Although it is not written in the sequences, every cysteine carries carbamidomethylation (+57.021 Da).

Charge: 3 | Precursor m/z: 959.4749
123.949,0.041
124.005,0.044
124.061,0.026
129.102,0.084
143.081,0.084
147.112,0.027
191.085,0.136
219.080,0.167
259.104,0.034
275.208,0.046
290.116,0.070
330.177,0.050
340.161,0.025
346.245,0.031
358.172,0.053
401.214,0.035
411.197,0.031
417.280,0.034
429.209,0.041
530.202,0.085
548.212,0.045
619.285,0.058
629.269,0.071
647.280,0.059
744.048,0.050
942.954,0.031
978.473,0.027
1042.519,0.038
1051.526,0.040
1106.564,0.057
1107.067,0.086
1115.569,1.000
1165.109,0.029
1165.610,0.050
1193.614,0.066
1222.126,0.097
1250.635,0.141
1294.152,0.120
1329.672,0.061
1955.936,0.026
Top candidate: SMASGGGVPTDEEQATGLEREIMLAAKK [probable]
PTMs: none
Calculated mass: 2875.4056 Da
Precursor mass error: -0.9 ppm
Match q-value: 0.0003
Taxon: Homo sapiens
Precursor neutral mass: 2875.403 Da
Order taken from the database: S1-M2, P9-L24
Peak annotations:
- 129.102: y1-H2O
- 143.081: int(AA)
- 147.112: y1
- 191.085: a2
- 219.080: b2
- 259.104: int(SGGG)
- 275.208: y2
- 290.116: b3
- 346.245: y3
- 358.172: int(QATG)
- 417.280: y4
- 530.202: b7-H2O
- 548.212: b7
- 619.285: a8
- 629.269: b8-H2O
- 647.280: b8
- 1106.564: y20-H2O++
- 1107.067: y20-NH3++
- 1115.569: y20++
- 1165.109: y21++
- 1165.610: y21++ isotope
- 1193.614: y22++
- 1222.126: y23++
- 1250.635: y24++
- 1294.152: y25++
- 1329.672: y26++

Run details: Sample species: Homo sapiens. Experimental condition: material: right atrium biopsy; clinical group: mitral valve regurgitation; fraction: 8. Proteolysis was carried out with trypsin. Instrument: Q Exactive, HCD.